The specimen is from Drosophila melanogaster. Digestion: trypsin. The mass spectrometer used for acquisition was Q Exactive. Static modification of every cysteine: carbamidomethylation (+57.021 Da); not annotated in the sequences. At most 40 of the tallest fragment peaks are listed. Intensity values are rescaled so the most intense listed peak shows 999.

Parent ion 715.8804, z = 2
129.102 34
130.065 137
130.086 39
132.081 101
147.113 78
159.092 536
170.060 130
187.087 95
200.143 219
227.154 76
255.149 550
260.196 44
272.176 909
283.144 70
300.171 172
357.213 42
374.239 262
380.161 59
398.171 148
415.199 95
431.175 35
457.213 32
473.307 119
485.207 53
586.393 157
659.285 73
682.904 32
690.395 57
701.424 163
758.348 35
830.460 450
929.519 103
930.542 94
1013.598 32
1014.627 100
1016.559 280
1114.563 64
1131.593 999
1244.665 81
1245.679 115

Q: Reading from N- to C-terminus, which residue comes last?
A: K (lysine).

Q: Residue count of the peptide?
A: 12 residues.

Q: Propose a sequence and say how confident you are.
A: WLDSVEDLVNIK, probability 99%

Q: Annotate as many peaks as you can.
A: {"y1-18": 129.102, "y1-17": 130.086, "y1": 147.113, "immonium W": 159.092, "y2": 260.196, "a2": 272.176, "b2": 300.171, "y3-17": 357.213, "y3": 374.239, "b3": 415.199, "DSVE internal": 431.175, "y4": 473.307, "y5": 586.393, "y6": 701.424, "y7": 830.460, "y8": 929.519, "y9": 1016.559, "y10-17": 1114.563, "y10": 1131.593, "y11": 1244.665, "y11 isotope": 1245.679}

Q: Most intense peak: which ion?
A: The identity of the m/z 1131.593 peak is y10: the last 10 residues (DSVEDLVNIK), charge 1+.

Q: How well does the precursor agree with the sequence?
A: theoretical_mz=715.8799; error=+0.7 ppm.

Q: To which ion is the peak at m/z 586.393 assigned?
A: m/z: 586.393 | Ion: y5 | Description: the last 5 residues (LVNIK), charge 1+

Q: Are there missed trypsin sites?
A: None were missed.